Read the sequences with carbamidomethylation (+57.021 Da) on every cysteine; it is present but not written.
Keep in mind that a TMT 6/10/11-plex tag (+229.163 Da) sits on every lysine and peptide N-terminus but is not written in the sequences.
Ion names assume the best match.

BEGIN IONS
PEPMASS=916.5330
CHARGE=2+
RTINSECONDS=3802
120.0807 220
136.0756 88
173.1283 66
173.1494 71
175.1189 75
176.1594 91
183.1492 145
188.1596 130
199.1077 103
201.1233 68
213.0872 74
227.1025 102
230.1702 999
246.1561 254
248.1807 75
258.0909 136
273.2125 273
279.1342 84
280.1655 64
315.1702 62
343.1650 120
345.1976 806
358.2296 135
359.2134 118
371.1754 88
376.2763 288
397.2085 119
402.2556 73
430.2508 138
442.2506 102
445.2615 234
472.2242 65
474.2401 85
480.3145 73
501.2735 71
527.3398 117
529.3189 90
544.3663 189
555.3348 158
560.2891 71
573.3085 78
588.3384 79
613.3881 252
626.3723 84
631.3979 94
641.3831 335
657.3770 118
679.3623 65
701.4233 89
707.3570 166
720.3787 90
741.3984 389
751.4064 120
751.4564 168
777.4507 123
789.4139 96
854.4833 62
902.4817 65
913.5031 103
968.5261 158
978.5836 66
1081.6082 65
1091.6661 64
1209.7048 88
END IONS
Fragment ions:
| m/z | ion |
|---|---|
| 120.0807 | imm(F) |
| 230.1702 | whole tag |
| 345.1976 | b1 |
| 397.2085 | internal PLAD |
| 442.2506 | b2 |
| 527.3398 | a3 |
| 555.3348 | b3 |
| 626.3723 | b4 |
| 741.3984 | b5 |
| 751.4564 | y4 |
| 777.4507 | b10^2 |
| 854.4833 | b6 |
| 968.5261 | b7 |
| 978.5836 | y6 |
| 1081.6082 | b8 |
| 1091.6661 | y7 |
Candidates:
1. DPLADLNIKDFL, probability 99%
Modifications: only the fixed ones | Matched intensity: 40% | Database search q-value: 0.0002 | From protein: Clathrin coat assembly protein AP180 (Snap91, Q05140) | Protein's organism: Rattus norvegicus | Order not fixed by the main ion series: K9-D10, F11-L12

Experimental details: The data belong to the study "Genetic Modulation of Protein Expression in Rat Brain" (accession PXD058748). Sample organism: Rattus norvegicus. Conditions of this sample: material: whole brain. Protease: trypsin. Run on Orbitrap Fusion, fragmented with HCD.